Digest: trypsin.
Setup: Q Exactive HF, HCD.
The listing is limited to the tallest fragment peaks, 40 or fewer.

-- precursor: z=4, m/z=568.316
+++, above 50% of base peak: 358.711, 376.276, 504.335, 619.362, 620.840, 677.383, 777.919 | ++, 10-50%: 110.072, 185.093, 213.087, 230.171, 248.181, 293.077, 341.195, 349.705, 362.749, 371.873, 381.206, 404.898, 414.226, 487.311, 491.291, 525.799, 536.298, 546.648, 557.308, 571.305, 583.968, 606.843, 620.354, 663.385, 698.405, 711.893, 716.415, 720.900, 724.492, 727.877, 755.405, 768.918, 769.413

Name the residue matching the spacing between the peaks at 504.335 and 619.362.
The distance between the peaks is 115.027, which fits the residue mass of aspartate (D), 115.027.

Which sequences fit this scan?
[TMT6plex]-K[TMT6plex]HPC[Carbamidomethyl]C[Carbamidomethyl]VLSNPDQK[TMT6plex]
Conf.: 99%
Alternative assignments: none close

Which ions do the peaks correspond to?
376.276 (y1 +K[TMT6plex]); 504.335 (y2 +Q); 619.362 (y3 +D); 716.415 (y4 +P); 358.711 (y4^2+); 724.492 (b2 +[TMT6plex]-K[TMT6plex]H); 362.749 (b2^2+); 491.291 (b4^2+ +PC[Carbamidomethyl]); 571.305 (b5^2+ +C[Carbamidomethyl]); 381.206 (b5^3+); 620.840 (b6^2+ +V); 414.226 (b6^3+); 677.383 (b7^2+ +L); 720.900 (b8^2+ +S); 777.919 (b9^2+ +N); 487.311 (y2-NH3); 698.405 (y4-H2O); 349.705 (y4-H2O^2+); 711.893 (b8-H2O^2+); 768.918 (b9-H2O^2+); 769.413 (b9-NH3^2+); 185.093 (internal-PD-CO); 213.087 (internal-PD); 110.072 (imm H); 230.171 (intact tag)

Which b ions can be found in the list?
b2, b4, b5, b6, b7, b8 and b9.

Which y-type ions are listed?
y1, y2, y3 and y4.

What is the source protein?
Nuclear factor 1 (Nfib, A0ABK0M4W7), residues 100 to 112.

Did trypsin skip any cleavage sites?
1 skipped, after K1.